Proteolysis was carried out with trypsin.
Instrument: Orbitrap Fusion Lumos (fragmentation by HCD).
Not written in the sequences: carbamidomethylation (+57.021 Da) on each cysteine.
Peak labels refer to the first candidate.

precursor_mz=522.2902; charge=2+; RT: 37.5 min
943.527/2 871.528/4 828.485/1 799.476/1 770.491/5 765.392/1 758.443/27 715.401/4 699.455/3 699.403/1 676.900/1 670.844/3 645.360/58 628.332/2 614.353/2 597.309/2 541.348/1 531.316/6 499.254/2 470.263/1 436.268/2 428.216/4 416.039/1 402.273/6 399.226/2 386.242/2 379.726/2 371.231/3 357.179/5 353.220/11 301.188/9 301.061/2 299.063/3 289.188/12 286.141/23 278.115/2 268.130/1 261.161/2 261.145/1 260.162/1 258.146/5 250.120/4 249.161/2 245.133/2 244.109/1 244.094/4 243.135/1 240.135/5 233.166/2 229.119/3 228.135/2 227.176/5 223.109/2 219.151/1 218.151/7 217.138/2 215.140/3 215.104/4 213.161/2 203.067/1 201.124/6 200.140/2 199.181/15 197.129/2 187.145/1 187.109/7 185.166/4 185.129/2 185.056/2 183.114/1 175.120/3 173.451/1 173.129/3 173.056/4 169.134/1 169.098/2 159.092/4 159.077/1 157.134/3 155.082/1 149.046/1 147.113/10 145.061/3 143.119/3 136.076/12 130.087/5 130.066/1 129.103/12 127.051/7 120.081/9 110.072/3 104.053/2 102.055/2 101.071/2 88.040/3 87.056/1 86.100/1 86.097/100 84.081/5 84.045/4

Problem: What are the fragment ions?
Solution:
- 84.045: Imm-E-H2O
- 84.081: Imm-K-NH3
- 86.097: Imm-L/I
- 87.056: Imm-N
- 88.040: Imm-D
- 102.055: Imm-E
- 129.103: y(1)-H2O
- 130.087: y(1)-NH3
- 145.061: a(2)
- 147.113: y(1)
- 157.134: int. IA-CO
- 173.056: b(2)
- 185.129: int. IA
- 199.181: int. LI-CO
- 200.140: y(2)-H2O
- 201.124: y(2)-NH3
- 215.140: int. EI-CO
- 218.151: y(2)
- 227.176: int. LI
- 228.135: int. IN
- 229.119: int. DL
- 243.135: int. EI
- 244.094: int. NE
- 258.146: a(3)
- 268.130: b(3)-H2O
- 286.141: b(3)
- 289.188: y(3)
- 357.179: int. INE
- 371.231: a(4)
- 379.726: y(7)++
- 399.226: b(4)
- 402.273: y(4)
- 428.216: int. NEIA
- 436.268: y(8)++
- 470.263: int. LINE
- 531.316: y(5)
- 628.332: y(6)-NH3
- 645.360: y(6)
- 758.443: y(7)
- 871.528: y(8)

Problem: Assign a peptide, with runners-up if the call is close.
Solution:
  GDLINEIAAK: firm, 99%

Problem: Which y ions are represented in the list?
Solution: y1, y2, y3, y4, y5, y6, y7 and y8.

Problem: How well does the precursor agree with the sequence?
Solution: We calculate m/z 522.2902, so the error is 0.0 ppm.